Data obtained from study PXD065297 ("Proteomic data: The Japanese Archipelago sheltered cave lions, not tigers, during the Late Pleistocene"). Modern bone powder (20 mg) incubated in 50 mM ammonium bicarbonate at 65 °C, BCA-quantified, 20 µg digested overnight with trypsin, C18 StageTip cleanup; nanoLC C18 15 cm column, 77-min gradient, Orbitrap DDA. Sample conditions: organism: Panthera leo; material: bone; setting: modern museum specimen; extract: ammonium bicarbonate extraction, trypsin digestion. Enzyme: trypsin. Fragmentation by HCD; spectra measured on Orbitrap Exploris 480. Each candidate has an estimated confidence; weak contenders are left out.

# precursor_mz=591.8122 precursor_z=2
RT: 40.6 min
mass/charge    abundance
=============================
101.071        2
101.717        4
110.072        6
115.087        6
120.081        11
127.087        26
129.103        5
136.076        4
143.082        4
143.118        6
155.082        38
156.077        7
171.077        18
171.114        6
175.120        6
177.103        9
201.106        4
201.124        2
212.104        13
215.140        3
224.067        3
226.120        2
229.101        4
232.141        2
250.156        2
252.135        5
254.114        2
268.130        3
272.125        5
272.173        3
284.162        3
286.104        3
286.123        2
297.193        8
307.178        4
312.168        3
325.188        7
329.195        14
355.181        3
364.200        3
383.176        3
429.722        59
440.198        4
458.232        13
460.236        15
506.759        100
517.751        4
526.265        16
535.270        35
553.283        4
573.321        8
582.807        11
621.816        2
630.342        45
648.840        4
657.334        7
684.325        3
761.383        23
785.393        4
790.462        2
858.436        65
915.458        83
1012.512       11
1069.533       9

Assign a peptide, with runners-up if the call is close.
1. LGPGPMGLMGPR (99%)

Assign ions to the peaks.
506.76,y10++
915.46,y9+
858.44,y8+
429.72,y8++
630.34,y6+
155.08,int(GP)
535.27,y11++
127.09,int(GP-CO)
761.38,y7+
460.24,y4+
329.20,y3+
458.23,y9++
212.10,int(GPG)
1012.51,y10+
582.81,p-H2O++
1069.53,y11+
297.19,a4+
573.32,y5+
325.19,b4+
171.11,b2+
143.12,a2+
175.12,y1+
252.14,int(PGP)
440.20,int(PGPMG)
201.11,int(PM-CO)
307.18,b4-H2O+
229.10,int(PM)
553.28,b6+
272.17,y2+
383.18,int(PGPM)
312.17,y3-NH3+
250.16,b3-H2O+
286.12,int(GPM)